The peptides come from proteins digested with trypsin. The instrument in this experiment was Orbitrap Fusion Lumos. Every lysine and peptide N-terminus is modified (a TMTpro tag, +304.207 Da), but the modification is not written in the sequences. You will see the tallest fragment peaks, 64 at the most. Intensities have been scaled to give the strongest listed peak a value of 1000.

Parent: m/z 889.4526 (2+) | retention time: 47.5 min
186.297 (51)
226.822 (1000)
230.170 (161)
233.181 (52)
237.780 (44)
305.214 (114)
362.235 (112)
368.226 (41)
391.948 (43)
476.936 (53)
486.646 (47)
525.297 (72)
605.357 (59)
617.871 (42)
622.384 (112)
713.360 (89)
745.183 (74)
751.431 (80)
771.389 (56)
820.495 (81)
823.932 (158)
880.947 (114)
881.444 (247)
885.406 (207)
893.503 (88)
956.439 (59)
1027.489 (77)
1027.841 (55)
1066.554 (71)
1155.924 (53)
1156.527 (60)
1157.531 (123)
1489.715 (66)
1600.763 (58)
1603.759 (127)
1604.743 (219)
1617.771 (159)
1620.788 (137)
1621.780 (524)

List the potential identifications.
* GYGMGDAAEGKN | firm, 99%

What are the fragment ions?
  622.384 y3 +GKN
  751.431 y4 +E
  893.503 y6 +AA
  362.235 b1 +G
  525.297 b2 +Y
  713.360 b4 +GM
  885.406 b6 +GD
  956.439 b7 +A
  1027.489 b8 +A
  1156.527 b9 +E
  605.357 y3-NH3
  880.947 prec-NH3++
  305.214 tag ion

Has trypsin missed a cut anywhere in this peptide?
The number of missed sites is 1: after K11.

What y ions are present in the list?
y3, y4 and y6.

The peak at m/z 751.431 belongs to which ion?
m/z 751.431, ion y4, the last 4 residues (EGKN), charge 1+.

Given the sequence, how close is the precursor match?
Against the calculated m/z of 889.4554, the error is -3.1 ppm.